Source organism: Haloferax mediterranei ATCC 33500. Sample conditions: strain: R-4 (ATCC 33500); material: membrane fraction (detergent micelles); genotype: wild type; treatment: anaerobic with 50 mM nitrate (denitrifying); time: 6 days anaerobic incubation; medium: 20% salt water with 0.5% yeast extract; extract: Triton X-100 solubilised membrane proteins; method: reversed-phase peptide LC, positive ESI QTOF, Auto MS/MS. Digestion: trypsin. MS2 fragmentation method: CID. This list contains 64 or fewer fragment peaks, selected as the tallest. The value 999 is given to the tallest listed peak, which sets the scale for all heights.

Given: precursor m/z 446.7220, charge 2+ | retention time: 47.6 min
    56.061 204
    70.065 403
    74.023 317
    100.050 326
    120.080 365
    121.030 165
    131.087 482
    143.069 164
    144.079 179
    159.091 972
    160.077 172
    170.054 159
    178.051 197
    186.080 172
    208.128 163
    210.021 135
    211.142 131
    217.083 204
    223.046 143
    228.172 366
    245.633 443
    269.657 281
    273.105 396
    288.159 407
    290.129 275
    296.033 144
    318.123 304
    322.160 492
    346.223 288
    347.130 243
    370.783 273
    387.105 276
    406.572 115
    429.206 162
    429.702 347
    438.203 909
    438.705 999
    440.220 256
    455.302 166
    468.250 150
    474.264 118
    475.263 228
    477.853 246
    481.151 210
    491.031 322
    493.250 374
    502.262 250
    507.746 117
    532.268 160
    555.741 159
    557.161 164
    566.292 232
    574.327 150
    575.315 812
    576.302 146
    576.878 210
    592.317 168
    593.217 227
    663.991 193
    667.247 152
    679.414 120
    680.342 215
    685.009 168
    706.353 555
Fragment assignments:
474.26  y4
575.32  y5
288.16  y5++
706.35  y6
318.12  b2
290.13  a2
438.20  prec-NH3++
159.09  imm. W
438.71  prec-NH3++ 13C
Call: WMTELGR (prob. 0.90)
Modified residues: none
Monoisotopic mass: 891.4273 Da
Precursor error: +2.4 ppm
Share of listed intensity explained: 30%
Backbone bonds with an ion: 3 of 6
Residues the ladder does not order: E4-R7